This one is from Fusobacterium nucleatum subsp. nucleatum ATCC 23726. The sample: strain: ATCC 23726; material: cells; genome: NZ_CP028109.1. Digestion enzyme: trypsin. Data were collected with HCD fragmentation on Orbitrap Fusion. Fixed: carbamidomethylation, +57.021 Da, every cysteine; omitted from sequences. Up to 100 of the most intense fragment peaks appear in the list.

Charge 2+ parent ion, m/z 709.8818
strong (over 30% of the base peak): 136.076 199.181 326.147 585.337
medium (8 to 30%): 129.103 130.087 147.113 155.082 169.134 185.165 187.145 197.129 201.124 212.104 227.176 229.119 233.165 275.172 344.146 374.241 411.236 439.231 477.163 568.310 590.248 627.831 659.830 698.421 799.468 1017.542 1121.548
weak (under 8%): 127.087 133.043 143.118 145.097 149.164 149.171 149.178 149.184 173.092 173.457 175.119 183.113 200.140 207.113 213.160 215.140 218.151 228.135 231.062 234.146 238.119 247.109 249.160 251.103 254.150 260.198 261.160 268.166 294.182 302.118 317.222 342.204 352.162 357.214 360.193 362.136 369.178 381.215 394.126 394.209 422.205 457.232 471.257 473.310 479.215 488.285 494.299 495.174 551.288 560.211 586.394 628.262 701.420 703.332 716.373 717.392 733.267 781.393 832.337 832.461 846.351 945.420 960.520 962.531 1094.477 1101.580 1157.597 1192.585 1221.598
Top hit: IIDDYTIPNNIK, 0.99
PTMs: none | Molecular formula: C64H103N15O21 | Intensity explained: 50% | Cleavages seen: 10 of 11 | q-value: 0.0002 | Protein's organism: Fusobacterium nucleatum | Measured neutral mass: 1417.749 Da | Residues whose order the peaks leave open: none
Labelled peaks: 585.337 = y5, 199.181 = a2, 326.147 = PNN internal, 136.076 = imm Y, 374.241 = y3, 129.103 = y1-H2O, 439.231 = IPNN internal, 147.113 = y1, 568.310 = y5-NH3, 227.176 = b2, 344.146 = IDD internal, 130.087 = y1-NH3, 698.421 = y6, 799.468 = y7, 394.126 = DDY internal, 1192.585 = y10, 495.174 = DDYT internal, 962.531 = y8, 357.214 = y3-NH3, 342.204 = b3, 488.285 = y4, 457.232 = b4, 260.198 = y2, 703.332 = b6-H2O, 471.257 = y4-NH3